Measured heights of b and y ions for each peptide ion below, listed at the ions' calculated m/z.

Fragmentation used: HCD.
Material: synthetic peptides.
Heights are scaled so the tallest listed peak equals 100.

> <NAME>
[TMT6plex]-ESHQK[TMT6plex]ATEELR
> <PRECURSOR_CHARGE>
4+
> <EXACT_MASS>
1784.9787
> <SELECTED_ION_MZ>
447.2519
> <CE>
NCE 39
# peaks
mz=175.12 int=100 (y1)
mz=288.20 int=73 (y2)
mz=292.16 int=27 (b3^2)
mz=356.18 int=53 (b4^2)
mz=356.88 int=50 (b5^3)
mz=359.21 int=53 (b1)
mz=380.56 int=18 (b6^3)
mz=417.25 int=24 (y3)
mz=446.24 int=99 (b2)
mz=447.59 int=25 (y9^3)
mz=500.27 int=8 (b9^3)
mz=538.32 int=94 (y7^2)
mz=546.29 int=31 (y4)
mz=583.30 int=74 (b3)
mz=602.35 int=69 (y8^2)
mz=647.34 int=35 (y5)
mz=718.37 int=57 (y6)

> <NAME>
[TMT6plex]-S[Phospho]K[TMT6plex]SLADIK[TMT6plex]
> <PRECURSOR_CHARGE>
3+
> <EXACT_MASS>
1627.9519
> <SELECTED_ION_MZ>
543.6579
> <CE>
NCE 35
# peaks
mz=376.28 int=56 (y1)
mz=377.72 int=10 (b2^2)
mz=397.17 int=14 (b1)
mz=421.23 int=9 (b3^2)
mz=477.77 int=14 (b4^2)
mz=489.36 int=100 (y2)
mz=513.29 int=21 (b5^2)
mz=570.81 int=54 (b6^2)
mz=604.39 int=32 (y3)
mz=616.90 int=25 (y7^2)
mz=627.35 int=8 (b7^2)
mz=675.42 int=42 (y4)
mz=788.51 int=12 (y5)
mz=875.54 int=11 (y6)

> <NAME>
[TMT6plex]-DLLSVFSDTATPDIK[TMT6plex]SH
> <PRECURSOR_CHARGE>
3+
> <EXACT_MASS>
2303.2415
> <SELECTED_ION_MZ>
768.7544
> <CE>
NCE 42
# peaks
mz=156.08 int=38 (y1)
mz=243.11 int=15 (y2)
mz=300.69 int=4 (y3^2)
mz=345.20 int=30 (b1)
mz=357.23 int=7 (y4^2)
mz=414.74 int=6 (y5^2)
mz=458.28 int=41 (b2)
mz=463.27 int=16 (y6^2)
mz=513.79 int=3 (y7^2)
mz=571.37 int=51 (b3)
mz=600.37 int=23 (y3)
mz=658.40 int=100 (b4)
mz=713.45 int=22 (y4)
mz=757.47 int=76 (b5)
mz=828.48 int=9 (y5)
mz=904.53 int=22 (b6)
mz=925.53 int=39 (y6)
mz=991.57 int=6 (b7)
mz=1026.58 int=6 (y7)
mz=1097.62 int=2 (y8)
mz=1106.59 int=14 (b8)
mz=1207.64 int=2 (b9)

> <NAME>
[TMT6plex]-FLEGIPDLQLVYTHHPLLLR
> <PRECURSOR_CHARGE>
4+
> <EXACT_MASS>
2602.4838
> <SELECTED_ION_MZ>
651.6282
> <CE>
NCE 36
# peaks
mz=175.12 int=11 (y1)
mz=288.20 int=3 (y2)
mz=306.22 int=3 (y5^2)
mz=374.75 int=3 (y6^2)
mz=377.24 int=13 (b1)
mz=401.29 int=3 (y3)
mz=443.27 int=6 (y7^2)
mz=490.32 int=13 (b2)
mz=493.80 int=4 (y8^2)
mz=514.37 int=2 (y4)
mz=575.33 int=8 (y9^2)
mz=605.68 int=7 (y15^3)
mz=611.42 int=46 (y5)
mz=619.37 int=18 (b3)
mz=624.86 int=15 (y10^2)
mz=676.39 int=100 (b4)
mz=681.41 int=15 (y11^2)
mz=745.44 int=6 (y12^2)
mz=748.48 int=21 (y6)
mz=789.47 int=42 (b5)
mz=801.98 int=6 (y13^2)
mz=859.49 int=6 (y14^2)
mz=885.54 int=14 (y7)
mz=908.02 int=16 (y15^2)
mz=986.59 int=12 (y8)
mz=1001.55 int=11 (b7)
mz=1114.63 int=2 (b8)
mz=1149.65 int=21 (y9)
mz=1248.72 int=12 (y10)
mz=1361.81 int=4 (y11)

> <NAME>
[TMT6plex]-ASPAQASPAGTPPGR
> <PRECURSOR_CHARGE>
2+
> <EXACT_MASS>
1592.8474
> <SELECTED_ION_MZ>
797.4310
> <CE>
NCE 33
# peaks
mz=175.12 int=11 (y1)
mz=301.21 int=59 (b1)
mz=329.19 int=7 (y3)
mz=388.24 int=100 (b2)
mz=426.25 int=64 (y4)
mz=527.29 int=4 (y5)
mz=556.33 int=13 (b4)
mz=584.32 int=7 (y6)
mz=603.81 int=5 (y13^2)
mz=647.33 int=7 (y14^2)
mz=655.35 int=3 (y7)
mz=684.39 int=23 (b5)
mz=752.40 int=37 (y8)
mz=755.42 int=25 (b6)
mz=839.44 int=22 (y9)
mz=842.46 int=36 (b7)
mz=910.47 int=21 (y10)
mz=1010.55 int=7 (b9)
mz=1038.53 int=10 (y11)
mz=1067.57 int=7 (b10)
mz=1109.57 int=6 (y12)
mz=1168.62 int=35 (b11)
mz=1206.62 int=56 (y13)
mz=1293.65 int=23 (y14)
mz=1419.74 int=3 (b14)

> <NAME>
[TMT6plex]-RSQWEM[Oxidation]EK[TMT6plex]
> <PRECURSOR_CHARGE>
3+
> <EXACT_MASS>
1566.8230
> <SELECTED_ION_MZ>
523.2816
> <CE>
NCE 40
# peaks
mz=193.64 int=16 (b1^2)
mz=237.16 int=14 (b2^2)
mz=301.18 int=27 (b3^2)
mz=326.68 int=2 (y3^2)
mz=376.28 int=87 (y1)
mz=386.27 int=7 (b1)
mz=394.22 int=18 (b4^2)
mz=458.75 int=100 (b5^2)
mz=505.32 int=88 (y2)
mz=532.26 int=4 (b6^2)
mz=596.78 int=5 (b7^2)
mz=601.36 int=12 (b3)
mz=652.35 int=18 (y3)
mz=781.40 int=6 (y4)
mz=787.44 int=5 (b4)
mz=916.48 int=8 (b5)
mz=1192.56 int=4 (b7)

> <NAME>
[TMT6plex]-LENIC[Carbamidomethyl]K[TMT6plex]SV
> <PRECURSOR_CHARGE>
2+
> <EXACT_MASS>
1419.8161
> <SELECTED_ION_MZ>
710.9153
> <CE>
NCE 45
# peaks
mz=343.25 int=55 (b1)
mz=472.30 int=69 (b2)
mz=562.38 int=17 (y3)
mz=586.34 int=100 (b3)
mz=699.42 int=21 (b4)
mz=722.41 int=29 (y4)
mz=835.49 int=8 (y5)
mz=859.45 int=15 (b5)
mz=949.53 int=7 (y6)
mz=1078.58 int=10 (y7)

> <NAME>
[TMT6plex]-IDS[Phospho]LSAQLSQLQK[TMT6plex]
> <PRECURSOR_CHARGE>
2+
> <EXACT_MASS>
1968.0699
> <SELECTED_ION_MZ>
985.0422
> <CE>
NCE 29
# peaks
mz=343.25 int=33 (b1)
mz=376.28 int=70 (y1)
mz=458.28 int=100 (b2)
mz=504.33 int=45 (y2)
mz=617.42 int=27 (y3)
mz=625.28 int=3 (b3)
mz=745.48 int=16 (y4)
mz=825.40 int=7 (b5)
mz=832.51 int=41 (y5)
mz=896.43 int=7 (b6)
mz=1024.49 int=17 (b7)
mz=1073.65 int=20 (y7)
mz=1137.58 int=11 (b8)
mz=1144.69 int=23 (y8)
mz=1231.72 int=31 (y9)
mz=1344.80 int=24 (y10)
mz=1352.67 int=4 (b10)
mz=1511.80 int=12 (y11)
mz=1593.81 int=3 (b12)
mz=1626.83 int=4 (y12)

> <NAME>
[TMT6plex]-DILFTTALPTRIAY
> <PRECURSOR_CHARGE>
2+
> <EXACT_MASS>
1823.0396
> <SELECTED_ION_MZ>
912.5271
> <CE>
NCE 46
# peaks
mz=182.08 int=2 (y1)
mz=253.12 int=2 (y2)
mz=345.20 int=100 (b1)
mz=458.28 int=36 (b2)
mz=522.30 int=5 (y4)
mz=571.37 int=31 (b3)
mz=718.43 int=13 (b4)
mz=720.40 int=5 (y6)
mz=819.48 int=5 (b5)
mz=833.49 int=2 (y7)
mz=904.53 int=2 (y8)
mz=920.53 int=4 (b6)
mz=991.57 int=4 (b7)
mz=1005.57 int=2 (y9)
mz=1106.62 int=1 (y10)
mz=1253.69 int=1 (y11)
mz=1479.86 int=1 (y13)

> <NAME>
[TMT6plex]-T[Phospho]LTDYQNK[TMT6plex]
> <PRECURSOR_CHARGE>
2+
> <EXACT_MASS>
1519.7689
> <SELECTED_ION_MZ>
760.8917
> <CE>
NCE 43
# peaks
mz=376.28 int=100 (y1)
mz=411.18 int=27 (b1)
mz=490.32 int=85 (y2)
mz=618.38 int=43 (y3)
mz=625.32 int=3 (b3)
mz=740.34 int=6 (b4)
mz=781.44 int=61 (y4)
mz=896.47 int=18 (y5)
mz=997.52 int=18 (y6)
mz=1110.60 int=10 (y7)

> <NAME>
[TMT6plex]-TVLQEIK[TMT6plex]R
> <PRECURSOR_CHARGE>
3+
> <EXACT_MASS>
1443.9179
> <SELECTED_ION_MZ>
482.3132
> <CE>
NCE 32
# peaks
mz=175.12 int=64 (y1)
mz=266.69 int=7 (y2^2)
mz=323.23 int=86 (y3^2)
mz=331.22 int=17 (b1)
mz=387.76 int=4 (y4^2)
mz=430.29 int=62 (b2)
mz=451.78 int=6 (y5^2)
mz=508.33 int=16 (y6^2)
mz=543.37 int=62 (b3)
mz=557.86 int=29 (y7^2)
mz=635.91 int=100 (b7^2)
mz=671.43 int=31 (b4)
mz=774.50 int=3 (y4)
mz=800.47 int=56 (b5)
mz=902.56 int=6 (y5)
mz=913.56 int=8 (b6)
mz=1015.65 int=3 (y6)

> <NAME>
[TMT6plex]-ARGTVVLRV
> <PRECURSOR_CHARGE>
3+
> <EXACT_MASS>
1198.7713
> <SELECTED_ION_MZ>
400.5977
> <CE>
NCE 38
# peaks
mz=118.09 int=19 (y1)
mz=229.16 int=27 (b2^2)
mz=243.67 int=15 (y4^2)
mz=274.19 int=8 (y2)
mz=301.21 int=26 (b1)
mz=308.19 int=14 (b4^2)
mz=343.73 int=37 (y6^2)
mz=357.73 int=46 (b5^2)
mz=387.27 int=100 (y3)
mz=407.26 int=80 (b6^2)
mz=450.29 int=5 (y8^2)
mz=463.80 int=30 (b7^2)
mz=486.34 int=94 (y4)
mz=585.41 int=18 (y5)
mz=615.38 int=6 (b4)
mz=686.46 int=10 (y6)
mz=714.45 int=10 (b5)
mz=743.48 int=12 (y7)
mz=813.51 int=12 (b6)

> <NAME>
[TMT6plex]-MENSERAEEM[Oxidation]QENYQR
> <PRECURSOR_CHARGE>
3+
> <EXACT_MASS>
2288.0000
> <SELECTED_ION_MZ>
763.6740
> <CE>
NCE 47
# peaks
mz=175.12 int=100 (y1)
mz=303.18 int=19 (y2)
mz=361.21 int=38 (b1)
mz=466.24 int=15 (y3)
mz=488.74 int=29 (b6^2)
mz=490.25 int=46 (b2)
mz=524.26 int=6 (b7^2)
mz=580.28 int=36 (y4)
mz=588.78 int=38 (b8^2)
mz=604.30 int=42 (b3)
mz=653.30 int=40 (b9^2)
mz=691.33 int=33 (b4)
mz=709.33 int=15 (y5)
mz=820.37 int=43 (b5)
mz=837.38 int=33 (y6)
mz=984.42 int=2 (y7)